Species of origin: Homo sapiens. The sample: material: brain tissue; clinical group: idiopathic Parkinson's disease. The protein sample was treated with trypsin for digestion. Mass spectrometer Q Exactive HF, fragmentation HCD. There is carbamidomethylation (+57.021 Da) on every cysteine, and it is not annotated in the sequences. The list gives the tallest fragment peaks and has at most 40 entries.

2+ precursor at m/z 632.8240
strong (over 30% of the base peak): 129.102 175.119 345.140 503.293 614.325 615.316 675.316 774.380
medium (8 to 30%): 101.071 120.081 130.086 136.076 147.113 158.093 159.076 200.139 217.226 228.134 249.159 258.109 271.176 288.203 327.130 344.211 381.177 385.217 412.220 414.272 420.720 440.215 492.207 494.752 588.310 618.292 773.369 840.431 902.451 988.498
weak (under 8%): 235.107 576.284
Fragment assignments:
y1-H2O 129.102
y1-NH3 130.086
imm. Y 136.076
y1 147.113
a2 249.159
y4 414.272
y9++ 494.752
y10++ 576.284
y7 773.369
y9 988.498
Candidate peptides:
* LYSKDDEPAVK, fairly confident, 90%
PTMs: none; Theoretical neutral mass: 1263.6347 Da; Error: -1.0 ppm; Cleavages seen: 5 of 10; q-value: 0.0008; Species: Homo sapiens; Measured neutral mass: 1263.633 Da